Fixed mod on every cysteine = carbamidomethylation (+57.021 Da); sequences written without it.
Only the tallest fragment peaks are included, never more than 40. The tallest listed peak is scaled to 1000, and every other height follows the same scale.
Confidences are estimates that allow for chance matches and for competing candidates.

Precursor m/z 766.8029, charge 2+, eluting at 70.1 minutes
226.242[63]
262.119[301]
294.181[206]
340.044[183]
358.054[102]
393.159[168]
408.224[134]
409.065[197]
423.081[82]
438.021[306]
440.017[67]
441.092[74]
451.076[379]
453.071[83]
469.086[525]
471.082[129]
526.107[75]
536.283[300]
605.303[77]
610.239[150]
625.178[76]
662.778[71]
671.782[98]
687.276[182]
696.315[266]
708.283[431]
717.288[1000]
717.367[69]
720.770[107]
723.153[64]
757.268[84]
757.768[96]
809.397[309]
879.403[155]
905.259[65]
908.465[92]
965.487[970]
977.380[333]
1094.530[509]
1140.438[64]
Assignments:
mz,ion
977.380,y8
1140.438,y9 +Y
262.119,b2 +FN
393.159,b3 +M
879.403,y8-H3PO4
Peptide call: FNMYPPCPS(+79.97)PDK, strong
Chemical formula: C65H94N15O22PS2
Monoisotopic mass: 1531.5877 Da
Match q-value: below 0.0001

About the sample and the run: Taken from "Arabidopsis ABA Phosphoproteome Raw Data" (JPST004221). The sample was obtained from Arabidopsis thaliana. Conditions of this sample: strain: Col-0; genotype: wild type; material: root; treatment: abscisic acid (ABA); dose: 50 µM; time: 0 min; extract: phosphopeptide enrichment (HAMMOC). The protease here was trypsin. Fragmentation: HCD; instrument: Q Exactive.